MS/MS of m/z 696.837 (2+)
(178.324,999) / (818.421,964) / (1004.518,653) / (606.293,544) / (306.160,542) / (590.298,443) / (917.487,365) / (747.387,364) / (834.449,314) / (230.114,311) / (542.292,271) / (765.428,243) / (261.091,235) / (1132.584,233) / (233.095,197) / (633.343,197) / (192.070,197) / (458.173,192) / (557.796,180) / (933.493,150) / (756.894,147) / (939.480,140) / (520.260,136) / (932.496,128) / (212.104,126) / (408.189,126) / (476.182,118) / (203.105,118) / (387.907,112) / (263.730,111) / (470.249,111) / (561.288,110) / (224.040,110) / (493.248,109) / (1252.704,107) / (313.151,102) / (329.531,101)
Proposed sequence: MEQSVANLVDMR
Reliability: 99%
Close rivals: -
Mods: none | Backbone bonds with an ion: 8 of 11 | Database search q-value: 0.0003 | Precursor neutral mass: 1391.659 Da | Residues whose order the peaks leave open: M1-E2, V9-D10, M11-R12
Assignments: 818.421 y7, 1004.518 y9, 306.160 y2, 917.487 y8, 747.387 y6, 261.091 b2, 1132.584 y10, 233.095 a2, 633.343 y5, 458.173 b4-H2O, 557.796 y10-H2O++, 520.260 y4, 476.182 b4

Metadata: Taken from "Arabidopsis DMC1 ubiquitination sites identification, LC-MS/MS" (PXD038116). Sample details: organism: Arabidopsis thaliana; material: recombinant DMC1 protein purified from Escherichia coli; treatment: in vitro ubiquitination assay. Digestion enzyme: trypsin. Mass spectrometer: Orbitrap Fusion Lumos.